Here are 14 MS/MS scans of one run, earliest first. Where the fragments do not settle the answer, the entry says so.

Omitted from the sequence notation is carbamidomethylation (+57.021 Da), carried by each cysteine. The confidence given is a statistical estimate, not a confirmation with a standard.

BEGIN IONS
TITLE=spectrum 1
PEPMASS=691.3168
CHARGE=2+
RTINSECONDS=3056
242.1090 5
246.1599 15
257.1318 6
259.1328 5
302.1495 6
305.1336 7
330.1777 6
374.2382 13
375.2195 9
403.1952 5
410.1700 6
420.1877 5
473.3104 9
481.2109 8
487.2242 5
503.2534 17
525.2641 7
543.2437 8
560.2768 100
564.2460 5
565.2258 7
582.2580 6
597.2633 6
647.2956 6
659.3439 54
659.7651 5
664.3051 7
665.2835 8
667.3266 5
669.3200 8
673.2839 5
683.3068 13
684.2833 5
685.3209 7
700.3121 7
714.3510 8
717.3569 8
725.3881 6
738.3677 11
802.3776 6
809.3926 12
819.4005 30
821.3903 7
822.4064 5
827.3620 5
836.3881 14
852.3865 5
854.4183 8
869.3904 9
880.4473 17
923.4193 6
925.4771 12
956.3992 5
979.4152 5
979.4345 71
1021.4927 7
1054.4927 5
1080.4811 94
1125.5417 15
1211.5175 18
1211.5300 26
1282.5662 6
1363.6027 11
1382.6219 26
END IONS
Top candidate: VAMTCEGCVGAVK
ID confidence: 0.99
Not ruled out: n/a
Precursor error: -0.7 ppm | Organism: Arabidopsis thaliana
Identified fragments: {"302.15": "b3", "374.24": "y4", "403.20": "b4", "473.31": "y5", "481.21": "y9-H2O++", "597.26": "y11-H2O++", "802.38": "y8-NH3", "819.40": "y8", "979.43": "y9", "1080.48": "y10", "1211.52": "y11", "1282.57": "y12"}

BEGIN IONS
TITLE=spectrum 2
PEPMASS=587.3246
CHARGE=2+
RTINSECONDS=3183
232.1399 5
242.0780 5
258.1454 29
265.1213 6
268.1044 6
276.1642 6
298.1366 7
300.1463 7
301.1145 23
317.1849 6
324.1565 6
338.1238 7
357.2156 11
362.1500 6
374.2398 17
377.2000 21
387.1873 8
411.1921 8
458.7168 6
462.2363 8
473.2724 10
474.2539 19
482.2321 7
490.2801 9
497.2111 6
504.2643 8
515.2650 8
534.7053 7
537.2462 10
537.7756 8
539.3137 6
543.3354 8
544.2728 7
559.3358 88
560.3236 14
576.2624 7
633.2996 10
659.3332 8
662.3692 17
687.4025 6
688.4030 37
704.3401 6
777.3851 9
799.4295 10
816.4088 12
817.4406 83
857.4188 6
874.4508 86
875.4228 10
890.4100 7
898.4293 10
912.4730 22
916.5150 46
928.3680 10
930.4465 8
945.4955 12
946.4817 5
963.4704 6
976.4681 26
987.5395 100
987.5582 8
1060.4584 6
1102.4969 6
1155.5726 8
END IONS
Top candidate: SVAVESQVGGIK
ID confidence: 0.80
Not ruled out: anything else (0.20)
Identified fragments: {"258.15": "b3", "357.22": "b4", "374.24": "y4", "387.19": "internal-AVES", "688.40": "y7", "799.43": "y8-H2O", "817.44": "y8", "916.52": "y9", "987.54": "y10"}

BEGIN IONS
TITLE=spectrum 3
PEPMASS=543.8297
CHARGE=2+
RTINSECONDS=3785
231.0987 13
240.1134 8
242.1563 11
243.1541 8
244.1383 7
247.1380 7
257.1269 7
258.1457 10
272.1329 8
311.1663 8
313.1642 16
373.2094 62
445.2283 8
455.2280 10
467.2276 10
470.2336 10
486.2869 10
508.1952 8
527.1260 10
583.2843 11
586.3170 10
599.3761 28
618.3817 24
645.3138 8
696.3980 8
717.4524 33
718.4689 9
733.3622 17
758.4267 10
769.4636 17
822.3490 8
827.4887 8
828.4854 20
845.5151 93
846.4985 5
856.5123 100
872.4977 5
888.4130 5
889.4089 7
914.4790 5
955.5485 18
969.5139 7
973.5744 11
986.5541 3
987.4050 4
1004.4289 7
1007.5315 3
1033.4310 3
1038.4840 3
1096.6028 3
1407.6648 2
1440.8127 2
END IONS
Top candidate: IQQVSSALLK
ID confidence: 0.90
Not ruled out: n/a
Precursor error: +0.4 ppm
Identified fragments: {"618.38": "y6", "717.45": "y7", "827.49": "y8-H2O", "828.49": "y8-NH3", "845.52": "y8", "955.55": "y9-H2O", "973.57": "y9"}

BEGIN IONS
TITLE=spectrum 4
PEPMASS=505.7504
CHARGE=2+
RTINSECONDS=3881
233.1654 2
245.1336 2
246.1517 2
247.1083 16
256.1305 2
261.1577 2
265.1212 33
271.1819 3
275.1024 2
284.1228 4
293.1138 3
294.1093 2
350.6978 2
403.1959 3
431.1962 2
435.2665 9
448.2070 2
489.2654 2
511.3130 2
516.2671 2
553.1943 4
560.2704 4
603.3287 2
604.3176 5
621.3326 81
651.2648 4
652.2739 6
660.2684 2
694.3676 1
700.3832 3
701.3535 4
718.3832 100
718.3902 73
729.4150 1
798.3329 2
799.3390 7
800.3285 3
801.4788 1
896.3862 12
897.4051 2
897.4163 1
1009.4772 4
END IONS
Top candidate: no reliable match

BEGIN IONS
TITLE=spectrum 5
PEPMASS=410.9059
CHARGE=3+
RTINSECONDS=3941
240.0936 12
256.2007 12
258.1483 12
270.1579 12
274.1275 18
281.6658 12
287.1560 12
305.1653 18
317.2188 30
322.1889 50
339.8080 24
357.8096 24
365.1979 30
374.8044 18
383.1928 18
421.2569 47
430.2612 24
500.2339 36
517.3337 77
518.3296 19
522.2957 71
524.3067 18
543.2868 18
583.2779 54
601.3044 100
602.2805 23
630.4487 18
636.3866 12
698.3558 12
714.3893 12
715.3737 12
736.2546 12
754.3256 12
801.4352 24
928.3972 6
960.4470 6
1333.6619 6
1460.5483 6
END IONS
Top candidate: VRDETLSLLGK
ID confidence: 0.55
Not ruled out: anything else (0.45)
Identified fragments: {"317.22": "y3", "517.33": "y5", "583.28": "b5-H2O", "601.30": "b5", "714.39": "b6"}

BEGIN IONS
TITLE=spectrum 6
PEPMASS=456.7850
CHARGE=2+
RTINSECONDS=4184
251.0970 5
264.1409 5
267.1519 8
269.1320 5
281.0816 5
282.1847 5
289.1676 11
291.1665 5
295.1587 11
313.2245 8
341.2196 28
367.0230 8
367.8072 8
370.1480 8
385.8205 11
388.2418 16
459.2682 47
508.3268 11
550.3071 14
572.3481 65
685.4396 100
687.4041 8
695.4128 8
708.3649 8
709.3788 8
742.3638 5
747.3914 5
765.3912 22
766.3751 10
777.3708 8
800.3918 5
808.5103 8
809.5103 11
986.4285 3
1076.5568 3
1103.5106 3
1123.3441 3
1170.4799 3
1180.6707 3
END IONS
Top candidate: NILIAVGGR
ID confidence: 0.70
Not ruled out: anything else (0.30)
Identified fragments: {"289.17": "y3", "313.22": "a3", "341.22": "b3", "459.27": "y5", "572.35": "y6", "685.44": "y7"}

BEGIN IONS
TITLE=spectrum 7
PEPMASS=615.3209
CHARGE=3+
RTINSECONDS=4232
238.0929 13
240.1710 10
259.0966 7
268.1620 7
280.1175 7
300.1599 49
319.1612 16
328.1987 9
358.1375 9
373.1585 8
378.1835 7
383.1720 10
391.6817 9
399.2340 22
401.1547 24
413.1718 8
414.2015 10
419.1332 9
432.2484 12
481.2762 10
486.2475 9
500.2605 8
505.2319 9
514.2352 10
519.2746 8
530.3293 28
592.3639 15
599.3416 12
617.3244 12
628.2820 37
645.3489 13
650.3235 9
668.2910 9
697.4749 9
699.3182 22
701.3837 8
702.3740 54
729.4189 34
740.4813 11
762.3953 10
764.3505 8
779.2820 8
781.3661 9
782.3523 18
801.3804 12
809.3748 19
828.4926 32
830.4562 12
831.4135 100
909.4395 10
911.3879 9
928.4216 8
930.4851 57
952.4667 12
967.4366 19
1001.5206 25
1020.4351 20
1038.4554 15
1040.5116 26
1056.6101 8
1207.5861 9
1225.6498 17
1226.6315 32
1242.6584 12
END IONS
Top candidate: unknown

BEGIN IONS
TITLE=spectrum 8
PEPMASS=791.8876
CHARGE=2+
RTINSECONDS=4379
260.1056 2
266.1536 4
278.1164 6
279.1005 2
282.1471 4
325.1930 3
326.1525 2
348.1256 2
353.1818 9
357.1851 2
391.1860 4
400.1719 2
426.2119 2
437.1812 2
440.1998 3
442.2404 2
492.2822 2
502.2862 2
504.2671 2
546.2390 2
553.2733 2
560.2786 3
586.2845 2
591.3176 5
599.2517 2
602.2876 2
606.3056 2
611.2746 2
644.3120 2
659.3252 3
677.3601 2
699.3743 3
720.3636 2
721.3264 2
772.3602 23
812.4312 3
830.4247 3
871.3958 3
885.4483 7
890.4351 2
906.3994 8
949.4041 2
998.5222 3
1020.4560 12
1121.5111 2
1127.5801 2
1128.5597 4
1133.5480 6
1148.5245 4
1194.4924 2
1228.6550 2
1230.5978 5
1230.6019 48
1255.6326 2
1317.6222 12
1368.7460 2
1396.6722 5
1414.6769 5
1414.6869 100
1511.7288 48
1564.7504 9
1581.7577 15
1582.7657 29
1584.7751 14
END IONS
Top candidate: APPSPLNDAESLSER
ID confidence: 0.99
Not ruled out: n/a
Precursor error: -1.8 ppm
Identified fragments: {"266.15": "b3", "282.15": "internal-PPS", "353.18": "b4", "391.19": "y3", "492.28": "internal-PPSPL", "591.32": "y5", "659.33": "y12++", "677.36": "b7", "720.36": "y6", "906.40": "y8", "1020.46": "y9", "1133.55": "y10", "1230.60": "y11", "1317.62": "y12", "1396.67": "y13-H2O", "1414.68": "y13", "1511.73": "y14", "1582.77": "parent"}

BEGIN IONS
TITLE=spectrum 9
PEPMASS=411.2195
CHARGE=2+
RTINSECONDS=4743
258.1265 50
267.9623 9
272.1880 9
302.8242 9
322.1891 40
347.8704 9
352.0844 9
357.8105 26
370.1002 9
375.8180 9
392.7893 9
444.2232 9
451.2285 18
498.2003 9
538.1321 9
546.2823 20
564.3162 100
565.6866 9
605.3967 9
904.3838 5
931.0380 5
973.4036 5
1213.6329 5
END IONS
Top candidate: unassigned

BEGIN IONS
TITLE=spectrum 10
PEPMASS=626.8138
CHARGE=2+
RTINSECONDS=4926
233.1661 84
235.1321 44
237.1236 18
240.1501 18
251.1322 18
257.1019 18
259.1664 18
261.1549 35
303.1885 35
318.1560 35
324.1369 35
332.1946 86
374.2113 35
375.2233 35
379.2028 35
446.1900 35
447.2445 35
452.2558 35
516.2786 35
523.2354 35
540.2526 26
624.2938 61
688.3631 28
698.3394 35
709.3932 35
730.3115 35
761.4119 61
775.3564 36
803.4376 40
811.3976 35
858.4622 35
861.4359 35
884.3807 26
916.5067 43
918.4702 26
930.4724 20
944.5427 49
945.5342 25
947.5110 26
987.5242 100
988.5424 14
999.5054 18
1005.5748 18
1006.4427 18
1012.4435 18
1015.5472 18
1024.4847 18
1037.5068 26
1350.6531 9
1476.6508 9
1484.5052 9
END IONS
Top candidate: unassigned

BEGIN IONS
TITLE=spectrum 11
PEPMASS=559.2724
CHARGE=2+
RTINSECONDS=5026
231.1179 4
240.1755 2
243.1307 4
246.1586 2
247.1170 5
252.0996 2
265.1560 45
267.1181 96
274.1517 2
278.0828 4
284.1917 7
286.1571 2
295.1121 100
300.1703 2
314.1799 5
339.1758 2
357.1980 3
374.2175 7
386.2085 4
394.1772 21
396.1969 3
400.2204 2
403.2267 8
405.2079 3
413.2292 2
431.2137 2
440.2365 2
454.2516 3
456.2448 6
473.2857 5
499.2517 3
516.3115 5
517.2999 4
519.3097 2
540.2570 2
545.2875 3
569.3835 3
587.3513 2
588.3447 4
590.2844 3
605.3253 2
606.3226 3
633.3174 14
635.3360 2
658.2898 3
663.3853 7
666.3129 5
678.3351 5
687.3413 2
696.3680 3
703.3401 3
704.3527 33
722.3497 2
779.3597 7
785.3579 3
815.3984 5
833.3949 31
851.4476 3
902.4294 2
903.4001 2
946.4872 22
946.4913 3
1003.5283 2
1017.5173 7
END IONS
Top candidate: no reliable match

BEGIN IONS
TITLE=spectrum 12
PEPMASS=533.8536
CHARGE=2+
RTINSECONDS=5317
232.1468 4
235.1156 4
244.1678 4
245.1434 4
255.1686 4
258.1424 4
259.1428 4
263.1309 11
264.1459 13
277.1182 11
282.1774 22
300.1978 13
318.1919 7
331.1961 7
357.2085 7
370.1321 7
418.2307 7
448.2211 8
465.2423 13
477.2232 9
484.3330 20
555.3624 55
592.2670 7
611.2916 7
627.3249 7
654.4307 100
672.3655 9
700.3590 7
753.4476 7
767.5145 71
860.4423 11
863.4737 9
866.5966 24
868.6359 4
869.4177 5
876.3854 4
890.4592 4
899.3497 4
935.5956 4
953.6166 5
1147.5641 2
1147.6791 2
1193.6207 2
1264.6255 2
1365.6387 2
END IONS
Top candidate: LSVIVAPVLR
ID confidence: 0.99
Not ruled out: n/a
Precursor error: +1.5 ppm
Identified fragments: {"555.36": "y5", "654.43": "y6", "767.51": "y7", "953.62": "y9"}

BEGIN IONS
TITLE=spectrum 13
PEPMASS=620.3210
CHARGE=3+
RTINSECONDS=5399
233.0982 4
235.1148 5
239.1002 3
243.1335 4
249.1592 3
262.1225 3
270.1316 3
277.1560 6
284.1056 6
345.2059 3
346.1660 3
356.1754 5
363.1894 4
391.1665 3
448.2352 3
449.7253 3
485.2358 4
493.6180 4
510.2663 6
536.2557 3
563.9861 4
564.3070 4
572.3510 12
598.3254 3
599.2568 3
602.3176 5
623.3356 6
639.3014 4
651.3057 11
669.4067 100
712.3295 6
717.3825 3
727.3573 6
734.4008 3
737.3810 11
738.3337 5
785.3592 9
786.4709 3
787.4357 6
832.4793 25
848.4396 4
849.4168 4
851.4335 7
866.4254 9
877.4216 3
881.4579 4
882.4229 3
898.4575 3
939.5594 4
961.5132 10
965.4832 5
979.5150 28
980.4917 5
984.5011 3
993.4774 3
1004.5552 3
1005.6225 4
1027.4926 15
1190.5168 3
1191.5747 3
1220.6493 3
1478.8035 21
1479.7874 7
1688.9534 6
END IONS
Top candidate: unassigned

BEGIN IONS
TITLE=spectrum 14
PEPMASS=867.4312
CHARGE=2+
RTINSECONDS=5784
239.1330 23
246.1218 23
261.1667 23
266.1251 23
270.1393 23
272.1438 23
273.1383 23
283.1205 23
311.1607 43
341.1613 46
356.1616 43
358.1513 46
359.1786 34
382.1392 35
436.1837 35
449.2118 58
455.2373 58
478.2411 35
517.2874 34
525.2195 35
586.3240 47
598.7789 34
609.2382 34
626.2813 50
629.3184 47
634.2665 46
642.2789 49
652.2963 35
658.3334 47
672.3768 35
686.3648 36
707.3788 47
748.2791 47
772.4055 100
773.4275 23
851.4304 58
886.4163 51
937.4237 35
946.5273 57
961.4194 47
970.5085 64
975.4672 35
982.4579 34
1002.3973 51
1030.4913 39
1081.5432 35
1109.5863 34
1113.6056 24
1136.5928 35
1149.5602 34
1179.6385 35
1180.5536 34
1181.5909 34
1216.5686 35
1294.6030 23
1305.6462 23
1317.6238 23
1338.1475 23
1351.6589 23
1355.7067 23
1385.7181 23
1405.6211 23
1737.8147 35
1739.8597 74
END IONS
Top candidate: no reliable match

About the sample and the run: The analysed material came from Arabidopsis thaliana. Conditions of this sample: genotype: wild type; material: leaf; treatment: abscisic acid; time: 3 h; medium: soil; extract: persulfidated proteins (tag-switch, streptavidin enrichment). The peptides come from proteins digested with trypsin. Data acquired on TripleTOF 5600.